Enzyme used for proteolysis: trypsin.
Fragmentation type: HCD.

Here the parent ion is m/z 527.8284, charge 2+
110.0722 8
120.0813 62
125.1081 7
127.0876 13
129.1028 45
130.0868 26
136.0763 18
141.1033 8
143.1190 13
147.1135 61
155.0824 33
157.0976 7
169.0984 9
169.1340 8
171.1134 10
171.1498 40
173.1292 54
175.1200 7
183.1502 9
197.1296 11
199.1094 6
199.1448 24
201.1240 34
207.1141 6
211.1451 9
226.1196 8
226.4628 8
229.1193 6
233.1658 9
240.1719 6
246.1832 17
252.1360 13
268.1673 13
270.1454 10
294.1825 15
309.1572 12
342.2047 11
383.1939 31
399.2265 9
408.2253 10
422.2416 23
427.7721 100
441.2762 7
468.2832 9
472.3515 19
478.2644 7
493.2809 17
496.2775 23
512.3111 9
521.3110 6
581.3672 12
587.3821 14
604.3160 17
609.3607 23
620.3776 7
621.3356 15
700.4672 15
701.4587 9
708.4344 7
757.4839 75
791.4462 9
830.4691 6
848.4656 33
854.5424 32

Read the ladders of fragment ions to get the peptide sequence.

Precursor record: m/z 527.8284 | charge 2+ | neutral mass 1053.642 Da.

y series read C-terminus first; origin at water plus a proton (19.018):
y1 147.1135: +128.0957 = K
y2 246.1832: +99.0697 = V
y4 472.3515: +226.1683 = tentatively L/I + L/I
y5 587.3821: +115.0306 = D
y6 700.4672: +113.0851 = L/I
y7 757.4839: +57.0167 = G
y8 854.5424: +97.0585 = P
Last y ion to MH+: 200.11 = possibly L/I + S, or T + V

b ions: N-terminus first, starting mass one proton (1.007):
b2 201.1240: +200.1167 = possibly L/I + S, or T + V
b ion 468.2832: +267.1592 = residues not identified by this step

Reading, N- to C-terminus: [200.1167 Da]PGLD[226.1683 Da]VK (unresolved stretches are given as masses). I and L are not distinguished.

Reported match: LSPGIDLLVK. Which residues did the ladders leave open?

Gap 200.1167 -> LS (200.116)
Gap 226.1683 -> LL (226.168)
Its calculated mass is 1053.643 Da, and the precursor gives 1053.642.

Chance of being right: 0.99
Explained peaks:
y8^2	427.77
y7	757.48
y1	147.11
a2	173.13
y1-H2O	129.10
b2	201.12
y8	854.54
int PGID	383.19
y1-NH3	130.09
int PGIDLL	609.36
int PGIDL	496.28
y4	472.35
y2	246.18
y6	700.47
y5	587.38
int PGI	268.17
int IDL	342.20
int GIDL	399.23
b5	468.28
int DLLV	441.28